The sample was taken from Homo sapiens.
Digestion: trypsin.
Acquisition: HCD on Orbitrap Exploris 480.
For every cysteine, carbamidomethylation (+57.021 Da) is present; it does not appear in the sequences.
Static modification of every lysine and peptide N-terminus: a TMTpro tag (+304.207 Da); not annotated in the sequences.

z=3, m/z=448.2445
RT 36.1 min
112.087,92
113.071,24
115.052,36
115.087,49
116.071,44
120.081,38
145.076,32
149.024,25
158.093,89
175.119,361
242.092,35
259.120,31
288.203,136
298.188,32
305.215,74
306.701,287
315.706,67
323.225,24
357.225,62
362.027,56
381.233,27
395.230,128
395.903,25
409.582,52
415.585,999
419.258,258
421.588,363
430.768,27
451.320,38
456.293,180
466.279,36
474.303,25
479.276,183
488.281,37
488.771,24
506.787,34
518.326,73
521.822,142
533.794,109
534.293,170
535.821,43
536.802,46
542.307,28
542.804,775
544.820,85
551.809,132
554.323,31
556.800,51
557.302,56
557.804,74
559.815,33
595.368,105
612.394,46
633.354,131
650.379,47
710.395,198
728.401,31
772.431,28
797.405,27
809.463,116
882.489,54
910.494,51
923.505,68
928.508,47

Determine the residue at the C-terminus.
The residue is arginine (R).

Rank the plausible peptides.
NVDRVS[Phospho]IR
Chance of being right: 99%

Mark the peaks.
175.119 y(1)+ +R; 288.203 y(2)+ +I; 419.258 b(1)+ +N; 518.326 b(2)+ +V; 633.354 b(3)+ +D; 395.230 b(4)++ +R; 158.093 y(1)-NH3+; 357.225 y(3)-H3PO4+; 456.293 y(4)-H3PO4+; 612.394 y(5)-H3PO4+; 306.701 y(5)-H3PO4++; 772.431 b(4)-NH3+; 479.276 b(6)-H3PO4++; 535.821 b(7)-H3PO4++; 415.585 parent-H3PO4+++; 112.087 immonium R-NH3; 305.215 intact tag

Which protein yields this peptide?
Polymeric immunoglobulin receptor (PIGR, P01833), residues 668 to 675.

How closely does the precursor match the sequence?
The computed m/z is 448.2436; the error is therefore +1.9 ppm.